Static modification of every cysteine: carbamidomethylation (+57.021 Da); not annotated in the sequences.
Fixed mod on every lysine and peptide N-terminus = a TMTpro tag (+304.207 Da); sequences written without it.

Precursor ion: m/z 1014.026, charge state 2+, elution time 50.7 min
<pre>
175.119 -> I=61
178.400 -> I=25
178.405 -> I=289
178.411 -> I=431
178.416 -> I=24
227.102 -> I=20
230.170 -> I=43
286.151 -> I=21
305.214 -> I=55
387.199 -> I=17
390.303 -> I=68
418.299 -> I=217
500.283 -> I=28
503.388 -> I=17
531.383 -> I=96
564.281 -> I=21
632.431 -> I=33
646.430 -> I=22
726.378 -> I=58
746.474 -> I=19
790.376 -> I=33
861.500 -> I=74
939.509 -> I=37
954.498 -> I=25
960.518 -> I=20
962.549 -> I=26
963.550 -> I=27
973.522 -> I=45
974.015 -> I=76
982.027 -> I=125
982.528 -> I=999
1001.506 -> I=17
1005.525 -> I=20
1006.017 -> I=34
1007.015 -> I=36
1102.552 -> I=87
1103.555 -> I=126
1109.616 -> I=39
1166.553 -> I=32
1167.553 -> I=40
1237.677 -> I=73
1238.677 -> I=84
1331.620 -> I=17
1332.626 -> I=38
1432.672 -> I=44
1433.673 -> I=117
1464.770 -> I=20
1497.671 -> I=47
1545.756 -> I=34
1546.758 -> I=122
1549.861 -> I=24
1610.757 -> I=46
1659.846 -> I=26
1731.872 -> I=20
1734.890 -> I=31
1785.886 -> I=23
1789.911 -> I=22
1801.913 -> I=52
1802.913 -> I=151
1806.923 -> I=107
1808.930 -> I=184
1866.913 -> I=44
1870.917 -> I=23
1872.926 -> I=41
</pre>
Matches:
- LITNDTFQPEIM(ox)ER, probability 99%
Modifications: oxidation on M12
Elemental formula: C82[13C]7H144N20[15N]2O29S
Calculated monoisotopic mass: 2026.0366 Da
Bond coverage: 10 of 13
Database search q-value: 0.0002
Source protein: Erbin (ERBIN, Q96RT1)
Organism: Homo sapiens
Observed mass: 2026.037 Da
Peak assignments: 418.299 (b(1)), 982.027 (p-CH4SO^2), 531.383 (b(2)), 1102.552 (y(9)-CH4SO), 1238.677 (b(8) isotope), 861.500 (b(5)), 1237.677 (b(8)), 390.303 (a(1)), 175.119 (y(1)), 726.378 (y(6)-CH4SO), 305.214 (tag ion), 1432.672 (y(12)-CH4SO), 1167.553 (y(9) isotope), 1109.616 (b(7)), 1545.756 (y(13)-CH4SO), 790.376 (y(6)), 632.431 (b(3)), 1166.553 (y(9)), 500.283 (y(4)-CH4SO), 963.550 (b(6) isotope), 962.549 (b(6)), 564.281 (y(4)), 286.151 (y(2)-H2O), 746.474 (b(4)), 387.199 (y(3)-CH4SO), 1331.620 (y(11)-CH4SO), 503.388 (a(2)), 1001.506 (y(8)-CH4SO)

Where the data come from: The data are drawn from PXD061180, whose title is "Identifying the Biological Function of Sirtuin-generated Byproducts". organism=Homo sapiens. Sample details: strain: HCT116; material: cell lysate; extract: soluble fraction after 48-58 °C heat gradient; multiplexed treatments: water control, O-acetyl-ADP-ribose, ADP-ribose, nicotinamide, NAD, AMP (1 mM each). Cleaved with trypsin. The peptide ions were fragmented by HCD; the mass spectrometer was Orbitrap Fusion Lumos.